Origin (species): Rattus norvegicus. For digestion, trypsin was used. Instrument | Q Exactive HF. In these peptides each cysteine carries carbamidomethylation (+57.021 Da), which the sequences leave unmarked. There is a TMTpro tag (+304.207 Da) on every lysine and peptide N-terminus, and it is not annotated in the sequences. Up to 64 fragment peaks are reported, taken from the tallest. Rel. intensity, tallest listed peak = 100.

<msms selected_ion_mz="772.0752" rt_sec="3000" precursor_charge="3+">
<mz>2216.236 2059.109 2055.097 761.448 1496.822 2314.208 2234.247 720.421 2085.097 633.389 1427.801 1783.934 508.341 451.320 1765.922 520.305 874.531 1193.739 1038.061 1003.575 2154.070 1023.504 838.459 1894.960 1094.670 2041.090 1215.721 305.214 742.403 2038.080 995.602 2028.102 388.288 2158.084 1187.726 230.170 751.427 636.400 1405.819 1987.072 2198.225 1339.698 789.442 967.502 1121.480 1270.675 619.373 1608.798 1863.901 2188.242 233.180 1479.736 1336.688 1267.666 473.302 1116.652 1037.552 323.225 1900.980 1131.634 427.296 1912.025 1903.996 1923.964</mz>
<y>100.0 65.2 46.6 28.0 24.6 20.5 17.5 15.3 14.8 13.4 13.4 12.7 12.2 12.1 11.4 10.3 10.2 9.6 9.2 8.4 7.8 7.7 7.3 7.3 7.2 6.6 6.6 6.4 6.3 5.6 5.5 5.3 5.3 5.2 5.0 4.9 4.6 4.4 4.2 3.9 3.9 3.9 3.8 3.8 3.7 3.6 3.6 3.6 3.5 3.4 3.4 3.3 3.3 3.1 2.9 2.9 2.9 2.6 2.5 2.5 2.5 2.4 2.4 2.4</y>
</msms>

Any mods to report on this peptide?
No.

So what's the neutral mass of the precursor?
2313.204 Da, the result of (m/z minus 1.00728) times 3.

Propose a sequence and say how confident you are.
  SGALQIEQSEESDQGK - 0.99

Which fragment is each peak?
761.448	b5
2314.208	precursor
633.389	b4
508.341	y2
451.320	y1
520.305	b3
874.531	b6
1003.575	b7
838.459	y5
305.214	cleaved tag
751.427	y4
636.400	y3
967.502	y6
619.373	y3-NH3
1863.901	b15
1131.634	b8

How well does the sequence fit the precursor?
Calculated m/z 772.0721 implies an error of +4.0 ppm.